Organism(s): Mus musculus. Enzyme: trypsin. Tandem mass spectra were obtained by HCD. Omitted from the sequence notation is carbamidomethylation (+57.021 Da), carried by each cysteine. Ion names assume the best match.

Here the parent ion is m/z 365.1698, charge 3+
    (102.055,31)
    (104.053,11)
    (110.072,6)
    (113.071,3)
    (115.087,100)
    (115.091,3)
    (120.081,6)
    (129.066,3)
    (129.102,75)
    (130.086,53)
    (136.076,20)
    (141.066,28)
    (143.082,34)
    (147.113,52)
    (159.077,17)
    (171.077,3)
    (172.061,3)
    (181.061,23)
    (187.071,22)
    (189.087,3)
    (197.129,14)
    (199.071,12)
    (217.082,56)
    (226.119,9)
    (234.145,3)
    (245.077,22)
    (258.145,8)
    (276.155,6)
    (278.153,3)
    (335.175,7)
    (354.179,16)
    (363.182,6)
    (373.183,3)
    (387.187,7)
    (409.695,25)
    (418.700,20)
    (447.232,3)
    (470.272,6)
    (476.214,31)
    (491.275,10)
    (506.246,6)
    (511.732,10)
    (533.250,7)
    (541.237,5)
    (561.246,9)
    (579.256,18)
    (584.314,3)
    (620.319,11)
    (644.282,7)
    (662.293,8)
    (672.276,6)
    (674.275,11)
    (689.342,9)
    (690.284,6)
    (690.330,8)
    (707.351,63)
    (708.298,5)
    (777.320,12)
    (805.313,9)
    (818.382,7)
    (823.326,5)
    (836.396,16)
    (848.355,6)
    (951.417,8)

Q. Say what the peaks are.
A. 147.113 (y1) | 278.153 (y2) | 335.175 (y3) | 491.275 (y4) | 620.319 (y5) | 707.351 (y6) | 354.179 (y6^2) | 836.396 (y7) | 418.700 (y7^2) | 951.417 (y8) | 476.214 (y8^2) | 511.732 (y9^2) | 143.082 (b2) | 129.102 (y1-18) | 130.086 (y1-17) | 689.342 (y6-18) | 690.330 (y6-17) | 818.382 (y7-18) | 409.695 (y7-18^2) | 115.087 (a2) | 159.077 (internal AD-28) | 187.071 (internal AD) | 189.087 (internal ES-28) | 199.071 (internal ES-18) | 217.082 (internal ES) | 245.077 (internal DE) | 373.183 (internal SER) | 102.055 (immonium E) | 104.053 (immonium M)

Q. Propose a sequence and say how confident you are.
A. AADESERGMK
Certainty: 0.99

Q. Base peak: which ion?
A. Ion: a2. m/z: 115.087. Corresponds to the first 2 residues (AA), charge 1+, minus CO.

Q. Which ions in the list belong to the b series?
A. b2.

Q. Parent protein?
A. Tropomyosin beta chain (Tpm2, P58774), residues 119 to 128; it is shared, with other genes numbering 4.